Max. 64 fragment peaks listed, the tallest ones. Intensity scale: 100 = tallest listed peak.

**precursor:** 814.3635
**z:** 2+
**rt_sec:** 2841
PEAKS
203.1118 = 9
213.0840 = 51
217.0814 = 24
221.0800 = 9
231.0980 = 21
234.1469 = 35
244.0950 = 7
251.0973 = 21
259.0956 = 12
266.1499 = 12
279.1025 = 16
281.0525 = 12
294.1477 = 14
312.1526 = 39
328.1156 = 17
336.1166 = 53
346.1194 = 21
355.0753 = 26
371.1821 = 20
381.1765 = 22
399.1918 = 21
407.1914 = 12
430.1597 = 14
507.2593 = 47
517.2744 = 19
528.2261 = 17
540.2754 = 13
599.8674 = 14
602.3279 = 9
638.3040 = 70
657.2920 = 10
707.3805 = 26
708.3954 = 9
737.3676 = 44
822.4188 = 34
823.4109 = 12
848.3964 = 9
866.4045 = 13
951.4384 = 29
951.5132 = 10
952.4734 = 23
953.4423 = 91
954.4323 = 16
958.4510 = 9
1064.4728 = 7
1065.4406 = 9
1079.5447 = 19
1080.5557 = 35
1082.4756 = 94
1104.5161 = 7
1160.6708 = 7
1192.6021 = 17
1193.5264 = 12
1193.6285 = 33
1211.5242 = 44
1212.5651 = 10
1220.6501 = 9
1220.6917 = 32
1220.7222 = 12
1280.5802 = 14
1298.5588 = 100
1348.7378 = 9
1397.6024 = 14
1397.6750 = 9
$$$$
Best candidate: ETVSEESEVMC[Carbamidomethyl]LSK (99%)
Formula: C65H110N16O28S2
What each peak is:
y2	234.15
y4	507.26
y5	638.30
y6	737.37
y7	866.40
y8	953.44
y9	1082.48
y10	1211.52
y11	1298.56
y12	1397.60
b2	231.10
y7-H2O	848.40
y9-H2O	1064.47
y9-NH3	1065.44
y10-H2O	1193.53
b2-H2O	213.08
b3-H2O	312.15
b4-H2O	399.19
b5-H2O	528.23
internal SE	217.08

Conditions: The origin of the sample is Oncorhynchus mykiss. Experimental condition: material: posterior intestinal mucosa; treatment: mock exposure (sterile tryptic soya broth); time: 3 days post exposure; extract: FASP tryptic digest. Proteolysis was carried out with trypsin. Source instrument: TripleTOF 5600.